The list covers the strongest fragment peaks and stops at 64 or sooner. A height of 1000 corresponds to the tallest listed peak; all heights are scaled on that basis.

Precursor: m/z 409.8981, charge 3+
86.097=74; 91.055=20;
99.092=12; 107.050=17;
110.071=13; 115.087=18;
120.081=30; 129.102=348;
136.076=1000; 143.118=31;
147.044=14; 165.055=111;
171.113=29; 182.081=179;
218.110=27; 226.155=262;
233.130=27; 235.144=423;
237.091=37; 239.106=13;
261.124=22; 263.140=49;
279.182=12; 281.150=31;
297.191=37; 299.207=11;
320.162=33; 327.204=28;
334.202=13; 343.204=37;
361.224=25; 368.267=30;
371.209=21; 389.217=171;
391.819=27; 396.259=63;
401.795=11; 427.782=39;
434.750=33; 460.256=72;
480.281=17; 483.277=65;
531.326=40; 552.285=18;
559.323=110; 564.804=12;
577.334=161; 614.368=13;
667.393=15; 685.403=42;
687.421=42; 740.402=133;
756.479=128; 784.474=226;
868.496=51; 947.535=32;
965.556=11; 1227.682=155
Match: VYPKYPKAVY (confidence 99%)
Formula: C62H90N12O14
Theoretical neutral mass: 1226.6699 Da
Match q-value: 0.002
Protein: Refilin-B (RFLNB, Q8N5W9)
Position in protein: 169-178
Taxon: Homo sapiens
Observed mass: 1226.672 Da
Peak labels:
m/z 136.076: Imm-Y
m/z 143.118: internal AV-CO
m/z 171.113: internal AV
m/z 182.081: y1+
m/z 226.155: internal PK
m/z 233.130: internal YP-CO
m/z 235.144: a2+
m/z 261.124: internal YP
m/z 263.140: b2+
m/z 281.150: y2+
m/z 297.191: internal PKA
m/z 299.207: internal KAV
m/z 389.217: internal YPK
m/z 396.259: internal PKAV
m/z 434.750: y7++
m/z 460.256: internal YPKA
m/z 480.281: y4+
m/z 483.277: y8++
m/z 552.285: internal YPKY
m/z 564.804: y9++
m/z 577.334: y5+
m/z 614.368: internal PKYPK
m/z 685.403: internal PKYPKA
m/z 740.402: y6+
m/z 868.496: y7+
m/z 947.535: b8+
m/z 965.556: y8+
m/z 1227.682: precursor+

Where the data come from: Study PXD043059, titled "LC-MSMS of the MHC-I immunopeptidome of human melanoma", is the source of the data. The sample material stems from Homo sapiens. Conditions of this sample: extract: MHC class I immunoprecipitated peptides. Data were acquired on peptides that had not been treated with a protease. Analysis was carried out on orbitrap.